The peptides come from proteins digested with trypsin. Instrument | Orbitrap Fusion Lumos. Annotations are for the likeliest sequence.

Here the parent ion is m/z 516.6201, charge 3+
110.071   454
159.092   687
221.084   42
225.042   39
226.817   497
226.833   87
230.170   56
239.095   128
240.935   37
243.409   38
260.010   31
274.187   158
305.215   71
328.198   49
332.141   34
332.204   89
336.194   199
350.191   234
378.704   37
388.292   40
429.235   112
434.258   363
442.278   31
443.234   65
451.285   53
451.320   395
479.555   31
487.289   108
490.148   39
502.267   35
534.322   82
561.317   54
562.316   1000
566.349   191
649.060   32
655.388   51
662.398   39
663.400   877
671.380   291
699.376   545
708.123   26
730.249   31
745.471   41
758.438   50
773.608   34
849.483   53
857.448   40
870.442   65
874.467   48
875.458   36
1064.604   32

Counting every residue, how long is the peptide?
The peptide is 7 residues long.

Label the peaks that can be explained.
y1 451.320
y2 566.349
y3 663.400
y3++ 332.204
y4 849.483
b1 434.258
b2 562.316
b3 699.376
b3++ 350.191
b4++ 443.234
a2 534.322
a3 671.380
imm(H) 110.071
imm(W) 159.092
intact tag 305.215

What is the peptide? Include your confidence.
1. [TMTpro]-EQHWPDK[TMTpro], probability 0.99

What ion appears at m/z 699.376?
What appears at m/z 699.376 is b3, namely the first 3 residues (EQH), charge 1+.